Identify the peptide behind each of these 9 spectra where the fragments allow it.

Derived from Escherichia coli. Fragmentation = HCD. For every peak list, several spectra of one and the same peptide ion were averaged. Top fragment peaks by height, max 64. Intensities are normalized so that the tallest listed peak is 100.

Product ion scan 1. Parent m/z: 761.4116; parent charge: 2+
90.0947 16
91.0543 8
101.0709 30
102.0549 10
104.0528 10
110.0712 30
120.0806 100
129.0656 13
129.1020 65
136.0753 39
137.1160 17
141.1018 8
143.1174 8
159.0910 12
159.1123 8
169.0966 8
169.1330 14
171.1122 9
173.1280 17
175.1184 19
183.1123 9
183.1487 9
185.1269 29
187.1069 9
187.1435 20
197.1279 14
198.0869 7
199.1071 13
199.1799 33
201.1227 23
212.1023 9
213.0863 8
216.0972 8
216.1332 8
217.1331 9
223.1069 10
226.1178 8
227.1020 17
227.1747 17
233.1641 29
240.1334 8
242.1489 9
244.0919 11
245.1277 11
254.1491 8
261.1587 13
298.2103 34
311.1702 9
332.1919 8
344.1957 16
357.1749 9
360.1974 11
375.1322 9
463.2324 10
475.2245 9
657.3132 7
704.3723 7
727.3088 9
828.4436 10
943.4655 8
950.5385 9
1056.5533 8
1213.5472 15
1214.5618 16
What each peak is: y1 +R (175.1184); y6 (704.3723); b2 +FI (261.1587); b3-H2O (344.1957); a2 (233.1641); imm. F (120.0806)
Putative IDs:
1. FITIIN[Deamidated]N[Deamidated]TLSDIR (prob. 85%)
Cleavages seen: 3 of 12 | Order taken from the database: F1-I2, T3-N7, T8-I12

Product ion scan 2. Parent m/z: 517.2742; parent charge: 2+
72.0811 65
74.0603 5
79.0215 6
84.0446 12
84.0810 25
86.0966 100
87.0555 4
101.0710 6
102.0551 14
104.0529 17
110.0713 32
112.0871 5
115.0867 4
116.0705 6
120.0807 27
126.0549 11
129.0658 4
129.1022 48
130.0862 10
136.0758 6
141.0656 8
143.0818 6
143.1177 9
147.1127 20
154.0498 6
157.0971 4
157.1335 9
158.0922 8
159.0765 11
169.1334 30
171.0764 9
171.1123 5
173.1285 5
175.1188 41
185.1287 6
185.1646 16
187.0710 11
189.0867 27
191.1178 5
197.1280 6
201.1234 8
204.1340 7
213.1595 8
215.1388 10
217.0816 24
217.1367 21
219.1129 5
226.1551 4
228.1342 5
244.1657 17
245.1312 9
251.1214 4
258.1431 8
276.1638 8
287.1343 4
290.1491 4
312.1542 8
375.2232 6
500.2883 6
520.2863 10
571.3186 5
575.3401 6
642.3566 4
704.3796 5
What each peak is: y1 +K (147.1127); y3 +VE (375.2232); y5 +SI (575.3401); y6 +E (704.3796); b2 +SE (217.0816); y1-H2O (129.1022); y1-NH3 (130.0862); y2-H2O (258.1431); b3-H2O (312.1542); a2 (189.0867); imm. V (72.0811); imm. E-H2O (84.0446); imm. K-NH3 (84.0810); imm. L/I (86.0966); imm. E (102.0551)
Putative IDs:
1. SEIESIVEK (prob. 99%)
Cleavages seen: 5 of 8 | Order taken from the database: S1-E2, S5-I6, V7-E8

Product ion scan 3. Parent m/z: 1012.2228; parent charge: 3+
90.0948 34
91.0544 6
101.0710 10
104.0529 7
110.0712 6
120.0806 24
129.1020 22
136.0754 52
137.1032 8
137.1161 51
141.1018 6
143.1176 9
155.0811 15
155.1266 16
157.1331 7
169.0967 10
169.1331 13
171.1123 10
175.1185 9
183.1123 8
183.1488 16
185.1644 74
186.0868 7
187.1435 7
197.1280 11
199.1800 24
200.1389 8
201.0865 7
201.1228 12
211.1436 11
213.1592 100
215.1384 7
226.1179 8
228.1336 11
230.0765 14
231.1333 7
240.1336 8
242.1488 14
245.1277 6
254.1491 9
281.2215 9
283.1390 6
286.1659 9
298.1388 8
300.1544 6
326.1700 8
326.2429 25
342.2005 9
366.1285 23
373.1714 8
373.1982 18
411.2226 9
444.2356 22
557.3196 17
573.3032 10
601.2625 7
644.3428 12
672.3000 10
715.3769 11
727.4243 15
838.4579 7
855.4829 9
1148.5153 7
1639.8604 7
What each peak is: y1 +K[Label:13C(6)15N(2)] (155.1266); y2 +M (286.1659); y3 +S (373.1982); y4 +A (444.2356); y5 +I (557.3196); y7 +GI (727.4243); y8 +Q (855.4829); y16 (1639.8604); b2 +VL (213.1592); b3 +L (326.2429); y1-H2O (137.1161); y8-NH3 (838.4579); a2 (185.1644); internal VEA (300.1544); internal LLD (342.2005); internal SDY (366.1285); internal PGMSVE (601.2625); imm. Q (101.0710); imm. M (104.0529); imm. Y (136.0754)
Putative IDs:
1. VLLLDNLSDYIK[Label:13C(6)15N(2)]PGMSVEAIQGIIASMK[Label:13C(6)15N(2)] (prob. 90%)
Cleavages seen: 10 of 27 | Order taken from the database: V1-L2, L4-K12, P13-I20, G22-I23

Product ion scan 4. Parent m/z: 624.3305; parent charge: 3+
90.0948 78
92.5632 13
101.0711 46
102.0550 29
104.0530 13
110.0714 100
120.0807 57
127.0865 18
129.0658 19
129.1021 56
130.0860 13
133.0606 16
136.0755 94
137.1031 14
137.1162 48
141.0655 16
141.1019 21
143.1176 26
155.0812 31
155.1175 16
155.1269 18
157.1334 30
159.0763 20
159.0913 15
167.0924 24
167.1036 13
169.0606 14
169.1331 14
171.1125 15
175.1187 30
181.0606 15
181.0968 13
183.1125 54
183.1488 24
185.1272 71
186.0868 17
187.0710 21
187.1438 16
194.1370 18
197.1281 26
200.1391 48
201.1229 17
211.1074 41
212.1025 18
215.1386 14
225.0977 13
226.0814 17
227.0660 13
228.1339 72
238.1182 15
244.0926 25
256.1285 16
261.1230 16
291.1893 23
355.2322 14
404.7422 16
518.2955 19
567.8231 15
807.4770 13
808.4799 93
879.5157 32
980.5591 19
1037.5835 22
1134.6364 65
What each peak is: b2 +LN (228.1339); b2-NH3 (211.1074); a2 (200.1391); imm. Q (101.0711); imm. Y (136.0755)
Putative IDs:
1. LNIDQNPGTAPK[Carbamidomethyl]YGIR[Carbamidomethyl] (prob. 50%)
2. LNID[Carbamidomethyl]QNPGTAPKYGIR[Carbamidomethyl] (prob. 10%)

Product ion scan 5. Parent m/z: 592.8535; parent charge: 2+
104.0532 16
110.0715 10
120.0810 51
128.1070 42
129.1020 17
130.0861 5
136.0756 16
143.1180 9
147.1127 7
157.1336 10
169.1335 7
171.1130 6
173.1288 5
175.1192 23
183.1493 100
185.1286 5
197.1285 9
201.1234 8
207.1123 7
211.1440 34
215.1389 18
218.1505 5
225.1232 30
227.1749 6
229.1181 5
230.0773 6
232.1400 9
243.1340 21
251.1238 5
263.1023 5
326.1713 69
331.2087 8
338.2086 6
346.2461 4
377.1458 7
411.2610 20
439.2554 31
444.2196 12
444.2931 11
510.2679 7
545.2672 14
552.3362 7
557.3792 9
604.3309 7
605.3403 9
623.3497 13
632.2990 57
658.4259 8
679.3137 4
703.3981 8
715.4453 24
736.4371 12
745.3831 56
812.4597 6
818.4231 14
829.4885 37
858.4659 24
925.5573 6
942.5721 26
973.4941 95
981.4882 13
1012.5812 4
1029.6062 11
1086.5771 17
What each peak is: y1 +R (175.1192); y2 +G (232.1400); y3 +V (331.2087); y4 +I (444.2931); y5 +I (557.3792); y6 +T (658.4259); y7 +G (715.4453); y8 +N (829.4885); y9 +L (942.5721); y10 +S (1029.6062); b2 +[Acetyl]-LS (243.1340); y8-NH3 (812.4597); y10-NH3 (1012.5812); b2-H2O (225.1232); b3-H2O (338.2086); a1 (128.1070); a2 (215.1389)
Putative IDs:
1. [Acetyl]-LSLNGTIIVGR (prob. 99%)
Cleavages seen: 10 of 10 | Order taken from the database: none

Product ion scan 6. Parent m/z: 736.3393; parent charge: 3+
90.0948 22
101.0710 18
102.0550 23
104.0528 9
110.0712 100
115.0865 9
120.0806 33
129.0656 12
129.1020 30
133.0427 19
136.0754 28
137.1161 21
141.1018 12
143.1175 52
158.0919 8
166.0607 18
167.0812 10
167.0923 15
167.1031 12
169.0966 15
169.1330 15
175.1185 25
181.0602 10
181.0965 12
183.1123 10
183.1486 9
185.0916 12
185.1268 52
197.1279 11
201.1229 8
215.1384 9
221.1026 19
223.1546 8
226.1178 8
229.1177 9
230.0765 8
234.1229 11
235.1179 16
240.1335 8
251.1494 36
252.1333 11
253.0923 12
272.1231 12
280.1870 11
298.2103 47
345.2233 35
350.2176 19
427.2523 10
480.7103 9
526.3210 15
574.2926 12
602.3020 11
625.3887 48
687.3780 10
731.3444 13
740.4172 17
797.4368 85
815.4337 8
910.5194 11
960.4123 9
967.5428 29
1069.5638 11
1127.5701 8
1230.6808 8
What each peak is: y1 +R (175.1185); b2 +LH (251.1494); b3 +V (350.2176); b5 +HD (602.3020); b6 +E (731.3444); b17++ (960.4123); y1-NH3 (158.0919); a2 (223.1546); imm. E (102.0550); imm. H (110.0712); imm. C(cam) (133.0427)
Putative IDs:
1. LHVHDEN[Deamidated]N[Deamidated]EC[Carbamidomethyl]GIGDVVEIR (prob. 45%)
2. LHVHDENN[Deamidated]EC[Carbamidomethyl]GIGDVVEIR[Deamidated] (prob. 30%)
3. LHVHDEN[Deamidated]NEC[Carbamidomethyl]GIGDVVEIR[Deamidated] (prob. 15%)

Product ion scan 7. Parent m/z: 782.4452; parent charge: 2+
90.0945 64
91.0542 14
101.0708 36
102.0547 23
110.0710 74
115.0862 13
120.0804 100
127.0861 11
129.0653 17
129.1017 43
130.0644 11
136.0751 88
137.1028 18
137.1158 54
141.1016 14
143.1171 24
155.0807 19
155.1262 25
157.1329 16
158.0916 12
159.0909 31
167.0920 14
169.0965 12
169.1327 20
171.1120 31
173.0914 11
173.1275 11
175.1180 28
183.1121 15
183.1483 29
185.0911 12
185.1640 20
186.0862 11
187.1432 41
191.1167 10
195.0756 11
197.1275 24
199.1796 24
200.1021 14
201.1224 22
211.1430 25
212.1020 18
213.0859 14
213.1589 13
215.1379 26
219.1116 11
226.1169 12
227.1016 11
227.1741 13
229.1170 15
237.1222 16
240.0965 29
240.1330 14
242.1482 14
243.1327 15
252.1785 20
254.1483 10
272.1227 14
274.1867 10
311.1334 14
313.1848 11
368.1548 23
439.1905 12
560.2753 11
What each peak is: y1 +K[Label:13C(6)15N(2)] (155.1262); b2 +LG (171.1120); y1-H2O (137.1158); b3-H2O (240.1330); a2 (143.1171); imm. E (102.0547)
Putative IDs:
1. LGSNAEALAVIAEAVK[Label:13C(6)15N(2)] (prob. 60%)

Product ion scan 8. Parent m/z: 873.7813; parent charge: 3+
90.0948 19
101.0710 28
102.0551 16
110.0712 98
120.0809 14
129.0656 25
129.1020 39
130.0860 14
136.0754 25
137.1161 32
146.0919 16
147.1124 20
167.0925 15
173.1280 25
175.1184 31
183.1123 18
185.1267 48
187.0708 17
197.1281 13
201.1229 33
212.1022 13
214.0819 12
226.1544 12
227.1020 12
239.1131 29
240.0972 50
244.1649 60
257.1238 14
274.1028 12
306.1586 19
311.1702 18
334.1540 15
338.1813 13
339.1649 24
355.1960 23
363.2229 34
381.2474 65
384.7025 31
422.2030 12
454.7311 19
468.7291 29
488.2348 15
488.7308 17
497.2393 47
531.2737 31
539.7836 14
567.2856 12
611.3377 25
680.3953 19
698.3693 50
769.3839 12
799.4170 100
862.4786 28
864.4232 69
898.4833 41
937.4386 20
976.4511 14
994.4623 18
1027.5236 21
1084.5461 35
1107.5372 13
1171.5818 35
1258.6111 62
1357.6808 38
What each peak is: b2 +QQ (257.1238); b2-H2O (239.1131); b2-NH3 (240.0972); b3-H2O (338.1813); b3-NH3 (339.1649); b5-H2O (567.2856); b7-CH4SO (769.3839); a1 (101.0710); imm. E (102.0551)
Putative IDs:
1. QQVTQTM[Oxidation]NA[Trimethyl]GIVSSGEVTSTEPVR[Trimethyl] (prob. 60%)

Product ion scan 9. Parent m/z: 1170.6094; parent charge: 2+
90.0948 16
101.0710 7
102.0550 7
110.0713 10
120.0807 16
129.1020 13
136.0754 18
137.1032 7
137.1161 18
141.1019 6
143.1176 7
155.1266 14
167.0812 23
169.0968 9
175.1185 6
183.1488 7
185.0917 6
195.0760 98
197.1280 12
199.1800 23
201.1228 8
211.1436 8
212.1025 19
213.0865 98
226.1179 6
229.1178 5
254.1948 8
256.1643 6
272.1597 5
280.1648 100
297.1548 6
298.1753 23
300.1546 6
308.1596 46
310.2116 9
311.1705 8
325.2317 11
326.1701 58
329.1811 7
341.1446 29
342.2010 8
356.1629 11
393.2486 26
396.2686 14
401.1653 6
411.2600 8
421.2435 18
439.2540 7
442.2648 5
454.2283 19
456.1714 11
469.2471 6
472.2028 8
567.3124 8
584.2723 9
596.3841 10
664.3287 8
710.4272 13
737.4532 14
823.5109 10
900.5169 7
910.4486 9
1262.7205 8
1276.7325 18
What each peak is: y1-H2O (129.1020); b3-H2O (356.1629); b4-H2O (469.2471); a1 (102.0550)
Putative IDs:
1. EMLIAD[Carbamidomethyl]GID[Carbamidomethyl]PNELLNSLAAVK (prob. 20%)
2. EMLIAD[Carbamidomethyl]GIDPNE[Carbamidomethyl]LLNSLAAVK (prob. 20%)
3. EMLIADGID[Carbamidomethyl]PNE[Carbamidomethyl]LLNSLAAVK (prob. 15%)